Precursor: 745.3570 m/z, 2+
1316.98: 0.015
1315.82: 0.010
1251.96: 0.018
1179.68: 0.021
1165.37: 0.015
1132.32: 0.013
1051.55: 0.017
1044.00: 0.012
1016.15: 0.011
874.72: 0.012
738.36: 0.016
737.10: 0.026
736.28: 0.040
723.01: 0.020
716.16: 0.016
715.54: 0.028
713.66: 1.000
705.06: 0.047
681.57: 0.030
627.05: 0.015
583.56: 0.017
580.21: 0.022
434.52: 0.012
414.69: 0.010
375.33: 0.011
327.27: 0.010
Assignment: [Delta:H(2)C(2)]-QRQLEM[Oxidation]SAEAER
ID confidence: about even, 40%
Also possible: something unlisted, about even, 60%
Neutral mass: 1488.699 Da
Peak assignments: y3 (375.33); b5 (681.57); parent-H2O++ (736.28); y10 (1179.68)

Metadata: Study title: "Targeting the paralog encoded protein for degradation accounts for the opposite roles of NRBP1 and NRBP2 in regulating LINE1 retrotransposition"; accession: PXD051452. Sample organism: Homo sapiens. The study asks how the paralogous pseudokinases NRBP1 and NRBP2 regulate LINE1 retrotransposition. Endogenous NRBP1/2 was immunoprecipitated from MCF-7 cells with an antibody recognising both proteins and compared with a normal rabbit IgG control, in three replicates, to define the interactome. The protease used was trypsin. Fragment m/z values are accurate only to about 0.5.